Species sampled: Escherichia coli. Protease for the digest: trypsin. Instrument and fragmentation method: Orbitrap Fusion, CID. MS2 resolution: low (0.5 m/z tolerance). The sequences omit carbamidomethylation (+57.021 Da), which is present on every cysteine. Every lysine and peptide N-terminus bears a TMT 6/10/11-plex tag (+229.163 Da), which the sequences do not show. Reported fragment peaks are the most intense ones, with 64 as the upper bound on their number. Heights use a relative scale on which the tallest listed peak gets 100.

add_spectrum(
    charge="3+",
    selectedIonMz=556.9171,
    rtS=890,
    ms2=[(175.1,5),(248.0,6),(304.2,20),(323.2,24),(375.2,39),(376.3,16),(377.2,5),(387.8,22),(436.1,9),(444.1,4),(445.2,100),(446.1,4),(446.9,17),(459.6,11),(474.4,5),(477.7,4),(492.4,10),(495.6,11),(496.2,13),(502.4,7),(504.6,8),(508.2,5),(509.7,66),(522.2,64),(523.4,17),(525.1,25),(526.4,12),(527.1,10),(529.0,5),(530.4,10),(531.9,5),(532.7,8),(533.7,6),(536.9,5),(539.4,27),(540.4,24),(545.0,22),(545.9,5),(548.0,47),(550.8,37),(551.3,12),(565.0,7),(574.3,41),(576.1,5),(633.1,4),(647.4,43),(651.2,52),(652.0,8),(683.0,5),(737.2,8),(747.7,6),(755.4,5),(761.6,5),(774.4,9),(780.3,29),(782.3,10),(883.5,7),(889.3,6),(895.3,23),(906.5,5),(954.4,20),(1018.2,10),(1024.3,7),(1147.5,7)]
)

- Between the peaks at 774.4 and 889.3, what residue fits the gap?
  The separation is 114.9, consistent with aspartate (D) at residue mass 115.0.

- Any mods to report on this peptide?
  No, nothing to report.

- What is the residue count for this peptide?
  Residues: 11.

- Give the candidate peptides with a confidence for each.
  HYDEDEEFAER, probability 0.99

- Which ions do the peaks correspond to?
  175.1 [y1] | 304.2 [y2] | 323.2 [b3++] | 375.2 [y3] | 387.8 [b4++] | 436.1 [b5-H2O++] | 445.2 [b5++] | 502.4 [a2] | 509.7 [b6++] | 522.2 [y4] | 523.4 [y4 isotope] | 550.8 [p-H2O+++] | 574.3 [b7++] | 647.4 [b8++] | 651.2 [y5] | 747.7 [b10++] | 774.4 [b4] | 780.3 [y6] | 889.3 [b5] | 895.3 [y7] | 1024.3 [y8] | 1147.5 [b7]

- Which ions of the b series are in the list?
  b3, b4, b5, b6, b7, b8 and b10.

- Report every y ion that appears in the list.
  y1, y2, y3, y4, y5, y6, y7 and y8.

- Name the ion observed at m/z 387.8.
  m/z 387.8 is b4++: the first 4 residues (HYDE), charge 2+.